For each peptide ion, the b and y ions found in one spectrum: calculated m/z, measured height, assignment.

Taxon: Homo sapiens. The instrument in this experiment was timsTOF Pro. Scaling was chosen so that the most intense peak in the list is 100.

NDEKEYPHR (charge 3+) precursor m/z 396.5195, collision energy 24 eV
1) 230.077[97] b2+
2) 409.231[100] y3+
3) 415.219[81] y6++
4) 572.294[95] y4+
5) 616.257[38] b5+
6) 701.337[77] y5+
7) 829.432[55] y6+

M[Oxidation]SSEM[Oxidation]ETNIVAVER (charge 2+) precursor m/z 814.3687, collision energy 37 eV
1) 403.230[59] y3+
2) 451.149[100] b4+
3) 474.267[46] y4+
4) 573.336[13] y5+
5) 598.185[64] b5+
6) 727.227[54] b6+
7) 800.462[67] y7+
8) 901.510[13] y8+
9) 1177.588[76] y10+

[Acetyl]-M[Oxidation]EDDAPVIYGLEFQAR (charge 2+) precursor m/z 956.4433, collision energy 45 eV
1) 190.053[47] b1+
2) 246.156[59] y2+
3) 319.096[43] b2+
4) 374.215[66] y3+
5) 434.123[33] b3+
6) 521.283[46] y4+
7) 549.150[85] b4+
8) 620.187[79] b5+
9) 650.326[79] y5+
10) 717.240[20] b6+
11) 763.410[21] y6+
12) 816.308[57] b7+
13) 820.431[100] y7+
14) 929.392[9] b8+
15) 983.495[55] y8+
16) 1092.455[23] b9+
17) 1096.579[53] y9+
18) 1195.647[34] y10+
19) 1262.561[20] b11+
20) 1292.700[47] y11+
21) 1363.737[19] y12+

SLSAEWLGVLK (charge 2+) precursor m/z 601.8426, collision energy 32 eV
1) 201.123[45] b2+
2) 260.197[36] y2+
3) 288.155[22] b3+
4) 359.193[48] b4+
5) 359.265[65] y3+
6) 416.287[50] y4+
7) 529.371[46] y5+
8) 674.314[28] b6+
9) 715.450[71] y6+
10) 787.398[45] b7+
11) 844.420[38] b8+
12) 844.493[87] y7+
13) 915.530[35] y8+
14) 943.488[23] b9+
15) 1002.562[100] y9+

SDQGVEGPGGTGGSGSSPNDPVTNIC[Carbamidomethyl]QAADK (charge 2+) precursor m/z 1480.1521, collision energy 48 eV
1) 487.215[100] b5+
2) 616.257[49] b6+
3) 673.279[75] b7+
4) 692.303[46] y6+
5) 805.387[70] y7+
6) 827.353[39] b9+
7) 884.374[94] b10+
8) 985.422[73] b11+
9) 1216.599[66] y11+

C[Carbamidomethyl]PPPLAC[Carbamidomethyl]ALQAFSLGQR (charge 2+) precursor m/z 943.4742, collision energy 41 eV
1) 258.091[51] b2+
2) 355.143[83] b3+
3) 452.196[45] b4+
4) 473.283[42] y4+
5) 560.315[100] y5+
6) 565.280[53] b5+
7) 636.317[41] b6+
8) 707.383[58] y6+
9) 778.421[60] y7+
10) 796.348[23] b7+
11) 867.385[25] b8+
12) 906.479[12] y8+
13) 1019.563[49] y9+
14) 1090.600[10] y10+
15) 1108.528[11] b10+
16) 1179.565[60] b11+
17) 1250.631[96] y11+
18) 1321.668[49] y12+
19) 1628.858[34] y15+

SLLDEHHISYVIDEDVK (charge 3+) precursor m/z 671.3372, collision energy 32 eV
1) 246.181[16] y2+
2) 361.208[26] y3+
3) 416.701[44] b7++
4) 473.243[24] b8++
5) 490.251[28] y4+
6) 490.750[15] y8++
7) 516.759[30] b9++
8) 534.266[31] y9++
9) 558.277[7] b5+
10) 598.291[55] b10++
11) 605.278[37] y5+
12) 647.825[45] b11++
13) 659.338[35] y11++
14) 695.336[27] b6+
15) 704.367[26] b12++
16) 718.362[100] y6+
17) 727.867[40] y12++
18) 792.389[65] y13++
19) 817.430[48] y7+
20) 832.395[22] b7+
21) 849.902[43] y14++
22) 883.915[42] b15++
23) 906.444[52] y15++
24) 945.479[6] b8+
25) 980.494[20] y8+
26) 1032.511[28] b9+
27) 1067.526[23] y9+
28) 1180.610[34] y10+
29) 1195.574[28] b10+
30) 1317.668[6] y11+
31) 1454.727[14] y12+

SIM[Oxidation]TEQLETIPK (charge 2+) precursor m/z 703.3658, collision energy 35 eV
1) 244.166[100] y2+
2) 348.159[45] b3+
3) 357.250[67] y3+
4) 449.206[24] b4+
5) 458.297[54] y4+
6) 578.249[66] b5+
7) 587.340[10] y5+
8) 700.424[38] y6+
9) 706.308[43] b6+
10) 819.392[31] b7+
11) 828.483[24] y7+
12) 948.434[46] b8+
13) 957.525[24] y8+
14) 1049.482[65] b9+
15) 1058.573[45] y9+
16) 1162.566[10] b10+
17) 1205.608[32] y10+

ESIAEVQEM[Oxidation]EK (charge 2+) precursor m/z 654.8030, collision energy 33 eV
1) 330.166[49] b3+
2) 423.191[42] y3+
3) 530.246[65] b5+
4) 552.233[44] y4+
5) 680.292[60] y5+
6) 779.360[41] y6+
7) 908.403[31] y7+
8) 979.440[100] y8+
9) 1033.451[8] b9+